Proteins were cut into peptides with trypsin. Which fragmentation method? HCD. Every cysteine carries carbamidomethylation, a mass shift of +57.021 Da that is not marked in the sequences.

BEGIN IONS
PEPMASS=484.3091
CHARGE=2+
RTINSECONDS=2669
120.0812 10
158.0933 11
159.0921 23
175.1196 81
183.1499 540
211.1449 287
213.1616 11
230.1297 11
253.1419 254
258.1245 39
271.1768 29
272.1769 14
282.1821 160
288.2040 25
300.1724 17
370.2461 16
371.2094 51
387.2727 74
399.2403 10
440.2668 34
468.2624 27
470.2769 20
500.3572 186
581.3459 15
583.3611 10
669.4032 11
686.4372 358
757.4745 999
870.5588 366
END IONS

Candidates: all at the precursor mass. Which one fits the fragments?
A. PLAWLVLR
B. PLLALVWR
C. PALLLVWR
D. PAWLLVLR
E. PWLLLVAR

Option A.

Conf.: very high, 99%
Labelled peaks:
- y1-17, 158.09
- imm(W), 159.09
- y1, 175.12
- a2, 183.15
- b2, 211.14
- int. LV, 213.16
- int. AW-28, 230.13
- int. AW, 258.12
- y2-17, 271.18
- int. WL-28, 272.18
- b3, 282.18
- y2, 288.20
- int. WL, 300.17
- y3-17, 370.25
- int. LAW, 371.21
- y3, 387.27
- int. WLV, 399.24
- a4, 440.27
- b4, 468.26
- int. AWLV, 470.28
- y4, 500.36
- b5, 581.35
- y5, 686.44
- y6, 757.47
- y7, 870.56